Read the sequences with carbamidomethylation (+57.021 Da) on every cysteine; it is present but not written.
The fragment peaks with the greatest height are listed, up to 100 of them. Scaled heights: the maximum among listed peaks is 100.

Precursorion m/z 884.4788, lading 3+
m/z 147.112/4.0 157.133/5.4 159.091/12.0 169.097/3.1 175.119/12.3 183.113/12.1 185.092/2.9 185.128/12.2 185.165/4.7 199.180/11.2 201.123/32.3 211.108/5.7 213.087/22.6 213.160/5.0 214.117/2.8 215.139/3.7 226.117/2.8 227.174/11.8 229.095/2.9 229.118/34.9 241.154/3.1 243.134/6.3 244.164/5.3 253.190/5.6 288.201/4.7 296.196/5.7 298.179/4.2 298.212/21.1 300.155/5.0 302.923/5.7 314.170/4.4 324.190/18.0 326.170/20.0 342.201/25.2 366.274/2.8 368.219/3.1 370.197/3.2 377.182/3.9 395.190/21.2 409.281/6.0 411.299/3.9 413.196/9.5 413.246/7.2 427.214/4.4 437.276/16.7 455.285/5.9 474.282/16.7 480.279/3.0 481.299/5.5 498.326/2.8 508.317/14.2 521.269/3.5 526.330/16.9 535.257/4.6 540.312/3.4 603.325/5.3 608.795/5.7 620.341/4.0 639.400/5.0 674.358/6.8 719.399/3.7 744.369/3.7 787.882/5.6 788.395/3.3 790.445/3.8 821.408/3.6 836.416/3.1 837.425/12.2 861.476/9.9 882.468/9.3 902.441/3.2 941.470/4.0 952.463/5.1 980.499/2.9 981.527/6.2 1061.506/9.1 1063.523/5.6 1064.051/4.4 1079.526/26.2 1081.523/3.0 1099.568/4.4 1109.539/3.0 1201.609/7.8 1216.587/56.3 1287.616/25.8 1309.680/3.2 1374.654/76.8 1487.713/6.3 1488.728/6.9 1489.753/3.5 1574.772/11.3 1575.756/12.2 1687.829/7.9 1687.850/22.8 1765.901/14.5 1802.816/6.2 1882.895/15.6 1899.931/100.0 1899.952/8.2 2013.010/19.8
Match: EVLLALLPDLSISAHQNYAEWLR (99%)
Calculated monoisotopic mass: 2650.4119 Da
Mass error: +1.0 ppm
Explained intensity: 71%
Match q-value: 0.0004
Neutral mass: 2650.415 Da
Peaks accounted for: {"LA-28 internal": 157.133, "imm(W)": 159.091, "y1": 175.119, "PD-28 internal": 185.092, "LA internal": 185.128, "VL-28 internal": 185.165, "LL-28 internal": 199.180, "a2": 201.123, "b2-18": 211.108, "PD internal": 213.087, "VL internal": 213.160, "LL internal": 227.174, "b2": 229.118, "y2": 288.201, "LLA internal": 298.212, "b3-18": 324.190, "LPD internal": 326.170, "b3": 342.201, "b4-18": 437.276, "b4": 455.285, "y3": 474.282, "a5": 498.326, "b5-18": 508.317, "b5": 526.330, "y4": 603.325, "y9^2+": 608.795, "b6": 639.400, "y5": 674.358, "y12^2+": 744.369, "y13^2+": 787.882, "y6": 837.425, "y16-18^2+": 941.470, "y8-18": 1061.506, "y8": 1079.526, "y9": 1216.587, "y10": 1287.616, "y11": 1374.654, "y12": 1487.713, "y12 isotope": 1488.728, "y13": 1574.772, "y14": 1687.850, "y16-17": 1882.895, "y16": 1899.931, "y17": 2013.010}

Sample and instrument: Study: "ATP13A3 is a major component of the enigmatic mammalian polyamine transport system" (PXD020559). Sample: Cricetulus griseus. Proteins were cut into peptides with trypsin. Tandem mass spectra were obtained on Q Exactive HF. Where isotope peaks gave a fragment's charge, it was converted to its singly charged m/z.